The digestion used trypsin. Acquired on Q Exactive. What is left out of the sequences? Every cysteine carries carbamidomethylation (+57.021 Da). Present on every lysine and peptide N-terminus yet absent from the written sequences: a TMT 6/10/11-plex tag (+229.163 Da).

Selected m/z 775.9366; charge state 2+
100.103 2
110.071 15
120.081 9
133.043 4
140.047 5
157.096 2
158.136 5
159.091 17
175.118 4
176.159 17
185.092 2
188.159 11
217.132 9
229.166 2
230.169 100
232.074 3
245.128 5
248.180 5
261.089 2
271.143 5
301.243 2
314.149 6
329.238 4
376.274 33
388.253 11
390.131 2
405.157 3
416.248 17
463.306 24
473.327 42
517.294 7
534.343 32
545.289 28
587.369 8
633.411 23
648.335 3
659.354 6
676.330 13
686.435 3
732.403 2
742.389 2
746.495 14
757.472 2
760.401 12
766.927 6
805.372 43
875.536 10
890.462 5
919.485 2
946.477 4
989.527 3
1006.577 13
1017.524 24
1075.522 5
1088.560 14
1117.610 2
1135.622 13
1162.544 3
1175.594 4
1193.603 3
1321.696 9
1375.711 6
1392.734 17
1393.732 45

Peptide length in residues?
The peptide has 9 residues.

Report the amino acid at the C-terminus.
K = lysine.

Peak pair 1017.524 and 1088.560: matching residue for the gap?
Delta = 71.036; match: alanine (A) (residue mass 71.037).

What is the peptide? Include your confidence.
1. WEMEIVASK, probability 0.99

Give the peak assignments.
ion	m/z
cleaved tag	230.17
b4	805.37
y1	376.27
y3	534.34
b2	545.29
b6	1017.52
y2	463.31
y4	633.41
b1	416.25
imm(W)	159.09
y5	746.50
b7	1088.56
y8	1135.62
b3	676.33
y7	1006.58
a1	388.25
y6	875.54
a2	517.29
precursor-H2O++	766.93
b8	1175.59
a3	648.34
a6	989.53
internal EM	261.09
y8-H2O	1117.61
internal EME	390.13

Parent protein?
Microtubule-actin cross-linking factor 1 (NEMVEDRAFT_v1g189121, A7SF35), residues 1245 to 1253.

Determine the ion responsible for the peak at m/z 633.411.
The ion observed at m/z 633.411 is y4. It represents the last 4 residues (VASK), charge 1+.

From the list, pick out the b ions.
b1, b2, b3, b4, b6, b7 and b8.

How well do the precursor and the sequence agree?
m/z (calc) = 775.9363; error = +0.4 ppm.